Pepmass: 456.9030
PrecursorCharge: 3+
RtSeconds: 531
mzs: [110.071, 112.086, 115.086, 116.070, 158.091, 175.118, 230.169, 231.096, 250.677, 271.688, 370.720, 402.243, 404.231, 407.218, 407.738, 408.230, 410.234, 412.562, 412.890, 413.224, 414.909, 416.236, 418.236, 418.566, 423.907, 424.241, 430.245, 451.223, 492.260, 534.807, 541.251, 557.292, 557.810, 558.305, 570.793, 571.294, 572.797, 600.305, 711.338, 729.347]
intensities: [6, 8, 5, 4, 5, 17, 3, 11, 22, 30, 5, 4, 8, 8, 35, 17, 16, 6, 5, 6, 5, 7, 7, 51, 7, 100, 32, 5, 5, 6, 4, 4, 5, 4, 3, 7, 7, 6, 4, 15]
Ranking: {"[+229.1629]-RRES[+79.9663]ENLR": "almost certain"}
PTMs: a TMT 6/10/11-plex tag on the N-terminus and phosphorylation on S4
Elemental formula: C49[13C]4H95N19[15N]O20P
Monoisotopic mass: 1367.6874 Da
Precursor mass error: -0.1 ppm
Share of listed intensity explained: 41%
Backbone bonds with an ion: 4 of 7
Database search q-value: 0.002
Ions assigned: 112.086 = imm R-NH3 | 158.091 = y1-NH3 | 175.118 = y1 | 230.169 = tag ion | 271.688 = b2^2 | 370.720 = b4-H3PO4^2 | 402.243 = y3 | 424.241 = parent-H3PO4^3 | 451.223 = parent-NH3^3 | 492.260 = b6-H3PO4^2 | 541.251 = b6^2 | 600.305 = y5-H3PO4 | 729.347 = y6-H3PO4

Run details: Derived from Danio rerio. Recorded for this sample: material: liver; extract: IMAC phosphopeptide enrichment; tmt mix: wild type and elovl6 knockout livers. Proteolysis: trypsin. Mass spectrometer Q Exactive Plus, fragmentation HCD.